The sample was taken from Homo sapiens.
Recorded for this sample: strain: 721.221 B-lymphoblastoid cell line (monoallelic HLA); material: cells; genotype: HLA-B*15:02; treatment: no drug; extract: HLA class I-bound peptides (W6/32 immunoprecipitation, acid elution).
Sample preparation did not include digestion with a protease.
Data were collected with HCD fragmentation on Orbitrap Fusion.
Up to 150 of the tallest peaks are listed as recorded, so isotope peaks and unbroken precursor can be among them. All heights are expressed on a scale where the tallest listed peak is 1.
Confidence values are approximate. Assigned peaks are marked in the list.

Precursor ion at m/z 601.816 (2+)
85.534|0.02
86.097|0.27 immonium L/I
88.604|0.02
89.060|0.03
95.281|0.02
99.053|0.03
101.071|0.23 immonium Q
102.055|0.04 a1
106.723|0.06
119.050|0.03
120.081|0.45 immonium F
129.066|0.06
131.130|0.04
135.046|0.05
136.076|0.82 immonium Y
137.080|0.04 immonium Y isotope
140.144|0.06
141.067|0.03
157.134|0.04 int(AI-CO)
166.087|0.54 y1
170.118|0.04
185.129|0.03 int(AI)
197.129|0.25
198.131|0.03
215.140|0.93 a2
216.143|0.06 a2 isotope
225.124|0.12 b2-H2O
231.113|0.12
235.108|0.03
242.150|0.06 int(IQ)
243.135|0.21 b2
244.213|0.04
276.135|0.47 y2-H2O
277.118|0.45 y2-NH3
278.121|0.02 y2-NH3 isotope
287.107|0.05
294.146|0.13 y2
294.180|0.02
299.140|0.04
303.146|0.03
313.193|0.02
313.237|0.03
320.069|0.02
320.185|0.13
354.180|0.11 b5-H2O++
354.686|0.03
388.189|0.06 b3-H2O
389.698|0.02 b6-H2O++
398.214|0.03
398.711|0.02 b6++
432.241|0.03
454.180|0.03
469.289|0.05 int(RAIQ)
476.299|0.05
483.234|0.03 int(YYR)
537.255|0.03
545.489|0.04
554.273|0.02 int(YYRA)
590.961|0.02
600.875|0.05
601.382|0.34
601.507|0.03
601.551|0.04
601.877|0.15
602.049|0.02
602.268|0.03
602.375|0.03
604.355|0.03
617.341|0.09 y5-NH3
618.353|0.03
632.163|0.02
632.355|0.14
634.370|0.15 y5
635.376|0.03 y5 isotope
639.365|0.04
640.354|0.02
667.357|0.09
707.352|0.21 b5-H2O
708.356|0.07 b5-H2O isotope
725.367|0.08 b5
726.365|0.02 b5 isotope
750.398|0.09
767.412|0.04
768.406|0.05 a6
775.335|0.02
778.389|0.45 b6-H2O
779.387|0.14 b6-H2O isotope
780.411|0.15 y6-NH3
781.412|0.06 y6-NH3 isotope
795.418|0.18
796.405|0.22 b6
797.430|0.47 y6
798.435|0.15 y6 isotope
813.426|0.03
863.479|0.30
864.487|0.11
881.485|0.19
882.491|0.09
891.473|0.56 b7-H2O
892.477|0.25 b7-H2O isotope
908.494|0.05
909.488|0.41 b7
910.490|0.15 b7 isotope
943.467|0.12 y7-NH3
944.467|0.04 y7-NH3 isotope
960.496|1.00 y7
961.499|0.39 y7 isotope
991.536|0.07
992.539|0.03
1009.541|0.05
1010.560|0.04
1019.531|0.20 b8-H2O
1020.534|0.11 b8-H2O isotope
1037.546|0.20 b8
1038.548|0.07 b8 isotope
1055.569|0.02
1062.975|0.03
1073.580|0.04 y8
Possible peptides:
1. ELYYRAIQF (confidence 99%)
Formula: C58H83N13O15 | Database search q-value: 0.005 | Residues whose order the peaks leave open: none